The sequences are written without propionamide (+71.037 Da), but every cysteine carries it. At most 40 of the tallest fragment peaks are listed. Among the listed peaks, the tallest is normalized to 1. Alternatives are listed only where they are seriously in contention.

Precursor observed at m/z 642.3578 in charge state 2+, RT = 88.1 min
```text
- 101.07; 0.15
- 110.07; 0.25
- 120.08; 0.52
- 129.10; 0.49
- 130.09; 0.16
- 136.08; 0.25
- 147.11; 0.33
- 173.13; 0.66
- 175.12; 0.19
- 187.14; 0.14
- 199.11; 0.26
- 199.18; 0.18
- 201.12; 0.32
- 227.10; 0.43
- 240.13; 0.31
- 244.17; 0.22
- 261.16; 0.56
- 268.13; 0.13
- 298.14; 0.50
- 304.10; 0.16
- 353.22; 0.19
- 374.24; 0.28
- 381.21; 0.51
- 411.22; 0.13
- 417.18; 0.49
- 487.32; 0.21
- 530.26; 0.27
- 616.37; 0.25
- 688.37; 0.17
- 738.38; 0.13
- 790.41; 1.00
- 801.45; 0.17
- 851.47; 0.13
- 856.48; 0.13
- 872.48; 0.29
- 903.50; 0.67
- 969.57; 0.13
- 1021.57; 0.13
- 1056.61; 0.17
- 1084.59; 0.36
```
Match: D(-h2o)GIILCELINK (prob. 85%)
Precursor error: +4.3 ppm; Bond coverage: 8 of 10; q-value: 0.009; From protein: Calponin-3 (CNN3, Q15417); Location: 54-64; Precursor neutral mass: 1282.701 Da
Peak identities:
ion	m/z
y1	147.11
y2	261.16
y3	374.24
y4	487.32
y5	616.37
y6	790.41
y7	903.50
b3	268.13
b4	381.21
y1-H2O	129.10
y1-NH3	130.09
a3	240.13
a4	353.22
internal LCE	417.18
internal ILCE	530.26

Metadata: Source organism: Homo sapiens. Digestion of the proteins employed trypsin. The fragmentation method was HCD, and the measurements were made on Q Exactive HF.